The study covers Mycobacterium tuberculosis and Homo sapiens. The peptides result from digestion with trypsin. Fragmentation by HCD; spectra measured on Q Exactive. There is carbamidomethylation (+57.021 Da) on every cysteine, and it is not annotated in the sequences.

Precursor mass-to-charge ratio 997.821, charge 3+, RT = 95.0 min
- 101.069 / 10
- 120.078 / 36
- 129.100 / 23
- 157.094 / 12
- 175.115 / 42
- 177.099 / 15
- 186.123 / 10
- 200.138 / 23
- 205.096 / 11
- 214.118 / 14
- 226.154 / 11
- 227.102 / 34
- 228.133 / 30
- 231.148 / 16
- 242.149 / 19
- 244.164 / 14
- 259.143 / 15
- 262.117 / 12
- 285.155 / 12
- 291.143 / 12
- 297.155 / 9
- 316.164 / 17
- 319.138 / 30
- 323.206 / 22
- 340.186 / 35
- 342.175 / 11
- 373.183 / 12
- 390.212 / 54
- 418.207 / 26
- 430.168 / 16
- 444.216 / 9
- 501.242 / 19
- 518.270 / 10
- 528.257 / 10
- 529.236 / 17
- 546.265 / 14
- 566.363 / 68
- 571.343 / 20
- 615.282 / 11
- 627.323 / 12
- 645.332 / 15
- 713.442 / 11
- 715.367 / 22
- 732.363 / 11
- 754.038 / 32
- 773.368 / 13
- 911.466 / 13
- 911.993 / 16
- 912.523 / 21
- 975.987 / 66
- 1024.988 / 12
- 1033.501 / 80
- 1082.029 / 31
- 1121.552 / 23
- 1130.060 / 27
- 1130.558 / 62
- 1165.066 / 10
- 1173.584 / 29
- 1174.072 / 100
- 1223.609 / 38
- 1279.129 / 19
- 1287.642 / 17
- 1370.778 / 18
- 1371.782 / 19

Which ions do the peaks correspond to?
175.115	y1 +R
773.368	y5
1173.584	y8 +PFR
1287.642	y9 +N
911.466	y14^2
975.987	y15^2 +E
1033.501	y16^2 +N[Deamidated]
1082.029	y17^2 +P
1130.558	y18^2 +P
1174.072	y19^2 +S
1223.609	y20^2 +V
205.096	b2 +GF
262.117	b3 +G
319.138	b4 +G
418.207	b5 +V
546.265	b6 +Q
645.332	b7 +V
732.363	b8 +S
1024.988	y16-NH3^2
1121.552	y18-H2O^2
1165.066	y19-H2O^2
1279.129	y21-NH3^2
528.257	b6-H2O
529.236	b6-NH3
627.323	b7-H2O
177.099	a2
291.143	a4
390.212	a5
518.270	a6
186.123	internal NV-CO
200.138	internal VQ-CO
214.118	internal NV
228.133	internal VQ
285.155	internal GVQ
342.175	internal GGVQ
101.069	Imm-Q
120.078	Imm-F

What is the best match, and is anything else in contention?
  GFGGVQVSPPN[Deamidated]ENVAIHNPFRPWWER (98%)

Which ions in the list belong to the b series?
b2, b3, b4, b5, b6, b7 and b8.

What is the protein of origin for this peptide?
Alpha-amylase 1A (AMY1A, P0DUB6, Homo sapiens), residues 51 to 76; the same sequence is also encoded elsewhere (other genes: 1).

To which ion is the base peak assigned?
m/z 1174.072 = y19^2; the last 19 residues (SPPNENVAIHNPFRPWWER), charge 2+.

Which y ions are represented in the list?
y1, y5, y8, y9, y14, y15, y16, y17, y18, y19 and y20.